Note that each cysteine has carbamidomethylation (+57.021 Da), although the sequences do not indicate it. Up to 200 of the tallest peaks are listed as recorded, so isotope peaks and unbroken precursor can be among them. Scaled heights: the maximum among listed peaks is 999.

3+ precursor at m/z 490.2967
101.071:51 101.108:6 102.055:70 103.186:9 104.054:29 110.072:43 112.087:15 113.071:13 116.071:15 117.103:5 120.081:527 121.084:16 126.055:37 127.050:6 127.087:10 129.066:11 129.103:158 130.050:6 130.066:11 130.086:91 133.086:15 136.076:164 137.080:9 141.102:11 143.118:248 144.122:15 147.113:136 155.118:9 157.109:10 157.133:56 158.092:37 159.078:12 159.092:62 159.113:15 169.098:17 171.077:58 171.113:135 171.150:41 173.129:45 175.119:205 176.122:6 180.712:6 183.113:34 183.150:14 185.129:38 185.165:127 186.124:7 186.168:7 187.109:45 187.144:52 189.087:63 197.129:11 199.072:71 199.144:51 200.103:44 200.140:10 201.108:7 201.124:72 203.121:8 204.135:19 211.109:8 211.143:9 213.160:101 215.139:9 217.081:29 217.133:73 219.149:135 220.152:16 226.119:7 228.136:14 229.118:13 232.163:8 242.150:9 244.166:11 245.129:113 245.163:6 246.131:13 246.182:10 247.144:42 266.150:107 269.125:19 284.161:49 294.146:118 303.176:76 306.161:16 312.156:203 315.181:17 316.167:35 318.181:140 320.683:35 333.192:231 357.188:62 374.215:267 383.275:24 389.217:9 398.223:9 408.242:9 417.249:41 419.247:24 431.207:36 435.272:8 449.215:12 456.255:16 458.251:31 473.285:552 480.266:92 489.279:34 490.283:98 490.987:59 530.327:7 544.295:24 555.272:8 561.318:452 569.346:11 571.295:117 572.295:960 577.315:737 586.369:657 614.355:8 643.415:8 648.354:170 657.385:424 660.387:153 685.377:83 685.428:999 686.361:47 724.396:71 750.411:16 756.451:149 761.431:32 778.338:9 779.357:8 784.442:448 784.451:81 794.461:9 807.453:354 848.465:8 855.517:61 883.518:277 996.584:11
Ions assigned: 175.12 -> y1+ +R | 303.18 -> y2+ +Q | 374.22 -> y3+ +A | 473.29 -> y4+ +V | 586.37 -> y5+ +L | 685.43 -> y6+ +V | 458.25 -> b4+ | 572.30 -> b5+ +N | 685.38 -> b6+ +I | 784.45 -> b7+ +V | 883.52 -> b8+ +V | 996.58 -> b9+ +L | 157.11 -> y1-H2O+ | 158.09 -> y1-NH3+ | 357.19 -> y3-NH3+ | 456.26 -> y4-NH3+ | 569.35 -> y5-NH3+ | 555.27 -> b5-NH3+ | 657.39 -> a6+ | 756.45 -> a7+ | 855.52 -> a8+ | 143.12 -> internal VA-CO | 171.11 -> internal VA | 171.15 -> internal VV-CO | 185.17 -> internal IV-CO | 199.14 -> internal VV | 200.10 -> internal AQ | 200.14 -> internal NI-CO | 213.16 -> internal IV | 217.13 -> internal FP-CO | 228.14 -> internal NI | 245.13 -> internal FP | 269.13 -> internal PGN | 101.07 -> imm Q | 112.09 -> imm R-NH3 | 120.08 -> imm F | 121.08 -> imm F isotope | 144.12 -> internal VA-CO isotope | 176.12 -> y1+ isotope | 186.17 -> internal IV-CO isotope | 201.11 -> internal AQ isotope | 246.13 -> internal FP isotope
Rank 1: RFPGNIVVLVAQR
Match confidence: very strong, 99%
Explained intensity: 53%
Bond coverage: 9 of 12
Neutral mass: 1467.868 Da

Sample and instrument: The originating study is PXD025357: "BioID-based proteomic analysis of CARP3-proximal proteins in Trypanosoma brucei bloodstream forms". The sample was sourced from Trypanosoma brucei. Recorded for this sample: material: cells; time: bloodstream form. The digestion used trypsin. The instrument was Q Exactive. Peaks come from MaxQuant's processed lists, in which most multiply charged fragments are given as 1+.